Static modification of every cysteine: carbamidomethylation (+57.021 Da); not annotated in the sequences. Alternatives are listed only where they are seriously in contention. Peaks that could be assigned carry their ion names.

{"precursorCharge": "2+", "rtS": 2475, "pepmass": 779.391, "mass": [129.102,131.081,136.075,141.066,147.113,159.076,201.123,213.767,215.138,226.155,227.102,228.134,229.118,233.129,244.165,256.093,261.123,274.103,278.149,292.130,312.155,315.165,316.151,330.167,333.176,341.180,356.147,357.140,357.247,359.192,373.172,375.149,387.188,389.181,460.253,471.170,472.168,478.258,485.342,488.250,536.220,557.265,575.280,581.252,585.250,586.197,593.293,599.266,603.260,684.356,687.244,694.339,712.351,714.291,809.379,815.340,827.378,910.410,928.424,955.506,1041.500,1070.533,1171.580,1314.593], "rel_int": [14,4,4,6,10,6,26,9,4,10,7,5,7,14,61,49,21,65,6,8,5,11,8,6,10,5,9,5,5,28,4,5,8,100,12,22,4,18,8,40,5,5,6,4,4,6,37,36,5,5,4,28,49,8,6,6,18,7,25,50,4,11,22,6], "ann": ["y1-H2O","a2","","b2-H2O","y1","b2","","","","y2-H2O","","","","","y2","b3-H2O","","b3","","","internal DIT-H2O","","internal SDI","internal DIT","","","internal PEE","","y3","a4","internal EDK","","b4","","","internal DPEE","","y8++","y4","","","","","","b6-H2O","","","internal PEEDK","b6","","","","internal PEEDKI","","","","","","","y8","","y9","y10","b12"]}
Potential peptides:
1. ASDITDPEEDKIPK (confidence 90%)
Calculated mass: 1556.7570 Da; Explained intensity: 53%; Backbone bonds with an ion: 9 of 13; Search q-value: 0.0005; Order taken from the database: A1-S2, P7-D10

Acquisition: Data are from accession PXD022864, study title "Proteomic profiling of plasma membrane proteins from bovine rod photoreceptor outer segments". The study's record names Bos taurus and Mus musculus. Conditions of this sample: material: retina serial section; section number: 2. Protease used: trypsin. Acquisition: HCD on Q Exactive HF.